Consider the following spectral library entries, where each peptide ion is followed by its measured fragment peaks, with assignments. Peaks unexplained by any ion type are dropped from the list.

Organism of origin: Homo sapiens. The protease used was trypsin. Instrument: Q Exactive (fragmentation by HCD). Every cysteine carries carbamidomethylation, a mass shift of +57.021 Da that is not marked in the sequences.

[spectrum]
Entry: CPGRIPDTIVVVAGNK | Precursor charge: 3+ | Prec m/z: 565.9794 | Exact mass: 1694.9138
m/z                     relative abundance %    annotation
129.10                  72                      y1-H2O+
130.09                  16                      y1-NH3+
133.04                  30                      a1+
147.11                  26                      y1+
171.15                  26                      int VV-CO
199.14                  23                      int VV
261.16                  24                      y2+
318.18                  33                      y3+
389.21                  72                      y4+
398.69                  19                      b7++
440.21                  20                      b8-H2O++
449.22                  46                      b8++
488.28                  86                      y5+
505.76                  22                      b9++
559.97                  14                      precursor-H2O+++
584.30                  18                      b5+
587.35                  100                     y6+
686.42                  93                      y7+
768.45                  23                      y15++
796.37                  37                      b7+
879.41                  35                      b8-H2O+
880.40                  29                      b8-NH3+
897.42                  89                      b8+
982.51                  18                      a9+
1010.51                 53                      b9+
1109.58                 21                      b10+
P(correct): 0.99

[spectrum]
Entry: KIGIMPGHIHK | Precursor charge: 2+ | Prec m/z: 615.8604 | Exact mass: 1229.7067
m/z                     relative abundance %    annotation
101.11                  7                       a1+
110.07                  26                      H immonium
129.10                  100                     y1-H2O+
130.09                  6                       y1-NH3+
147.11                  14                      y1+
214.19                  5                       a2+
242.19                  13                      b2+
266.16                  14                      y2-H2O+
284.17                  24                      y2+
292.14                  5                       int PGH
405.22                  8                       int PGHI
515.33                  8                       a5+
542.28                  8                       int PGHIH
542.81                  5                       b10++
543.33                  6                       b5+
551.81                  9                       y10++
591.33                  5                       y5+
688.39                  46                      y6+
819.43                  30                      y7+
834.46                  8                       b8+
919.55                  6                       a9+
947.55                  18                      b9+
989.53                  55                      y9+
1084.60                 5                       b10+
1102.61                 22                      y10+
P(correct): 0.99

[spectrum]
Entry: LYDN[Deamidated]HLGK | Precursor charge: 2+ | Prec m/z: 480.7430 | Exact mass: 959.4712
m/z                     relative abundance %    annotation
110.07                  16                      H immonium
129.10                  23                      y1-H2O+
130.09                  8                       y1-NH3+
136.08                  100                     Y immonium
147.11                  10                      y1+
204.13                  4                       y2+
249.16                  19                      a2+
251.15                  6                       int HL
317.22                  4                       y3+
368.12                  11                      int DN[Deamidated]H
454.28                  8                       y4+
531.18                  5                       int YDN[Deamidated]H
569.30                  5                       y5+
616.27                  4                       a5+
644.27                  7                       b5+
684.33                  25                      y6+
847.39                  23                      y7+
P(correct): 0.99

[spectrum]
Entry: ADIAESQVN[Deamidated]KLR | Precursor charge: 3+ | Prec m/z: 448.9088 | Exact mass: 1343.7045
m/z                     relative abundance %    annotation
101.07                  14                      Q immonium
102.05                  11                      E immonium
157.13                  17                      int IA-CO
159.08                  34                      a2+
173.09                  35                      int AE-CO
175.12                  30                      y1+
185.13                  17                      int IA
187.07                  33                      b2+
201.09                  43                      int AE
201.12                  50                      int DI-CO
216.10                  35                      int SQ
229.12                  14                      int DI
288.20                  15                      y2+
300.16                  16                      b3+
371.22                  11                      y6-NH3++
416.30                  45                      y3+
423.24                  36                      y7++
478.76                  15                      y8-H2O++
487.76                  15                      y8++
523.28                  43                      y9++
531.32                  100                     y4+
630.39                  89                      y5+
758.45                  24                      y6+
845.48                  82                      y7+
974.52                  24                      y8+
1045.56                 24                      y9+
P(correct): 0.99